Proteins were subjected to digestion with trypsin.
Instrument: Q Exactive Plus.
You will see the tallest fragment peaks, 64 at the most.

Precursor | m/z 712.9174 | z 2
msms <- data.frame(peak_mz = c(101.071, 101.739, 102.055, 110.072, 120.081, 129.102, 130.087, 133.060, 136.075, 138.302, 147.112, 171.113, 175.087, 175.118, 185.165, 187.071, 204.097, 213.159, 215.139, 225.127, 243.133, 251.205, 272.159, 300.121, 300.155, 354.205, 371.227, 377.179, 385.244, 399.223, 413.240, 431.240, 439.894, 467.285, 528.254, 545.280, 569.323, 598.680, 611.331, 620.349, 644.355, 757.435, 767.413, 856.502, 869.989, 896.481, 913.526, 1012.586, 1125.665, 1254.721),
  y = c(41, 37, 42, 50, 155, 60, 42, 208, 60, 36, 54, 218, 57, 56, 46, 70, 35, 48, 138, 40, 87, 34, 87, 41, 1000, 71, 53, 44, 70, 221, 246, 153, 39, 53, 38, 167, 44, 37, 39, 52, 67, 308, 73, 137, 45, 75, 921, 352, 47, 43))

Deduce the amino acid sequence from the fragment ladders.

With a charge of 2+, the precursor at m/z 712.9174 amounts to 1423.820 Da as a neutral molecule.

With water plus a proton (19.018) as the starting point, the y ladder from the C-terminus reads:
y1 147.112: +128.094 = K
y3 431.240: +284.128 = a gap, perhaps F + H
y4 545.280: +114.040 = N
y5 644.355: +99.075 = V
y6 757.435: +113.080 = L/I
y7 856.502: +99.067 = V
y8 913.526: +57.024 = G
y9 1012.586: +99.060 = V
y10 1125.665: +113.079 = L/I
y11 1254.721: +129.056 = E
Delta (MH+ - last y): 170.11 = a gap, perhaps A + V, or G + L/I

b series | from N-terminus | start H+ (1.007):
b2 171.113: +170.106 = a gap, perhaps A + V, or G + L/I
b3 300.155: +129.042 = E
b4 413.240: +113.085 = L/I
b 569.323: +156.083 = a gap, perhaps R, or G + V

These singly charged ions give only part of the sequence: [gap 170.106]ELVGVLVN[gap 284.128]K. L stands for leucine or isoleucine, which have the same mass.

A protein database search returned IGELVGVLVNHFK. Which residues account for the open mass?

IG weighs 170.106, for the gap of 170.106.
HF weighs 284.127, for the gap of 284.128.
Whole peptide: calculated 1423.819 Da, measured 1423.820.

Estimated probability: 99%
Fragment assignments: 300.155 -> b3+ | 913.526 -> y8+ | 1012.586 -> y9+ | 757.435 -> y6+ | 413.240 -> b4+ | 399.223 -> int GELV | 171.113 -> b2+ | 545.280 -> y4+ | 120.081 -> F immonium | 431.240 -> y3+ | 215.139 -> int EL-CO | 856.502 -> y7+ | 272.159 -> a3+ | 243.133 -> int EL | 385.244 -> a4+ | 187.071 -> int GE | 644.355 -> y5+ | 129.102 -> y1-H2O+ | 147.112 -> y1+ | 110.072 -> H immonium | 213.159 -> int LV | 1125.665 -> y10+ | 185.165 -> int LV-CO | 569.323 -> b6+ | 1254.721 -> y11+ | 102.055 -> E immonium | 130.087 -> y1-NH3+ | 528.254 -> y4-NH3+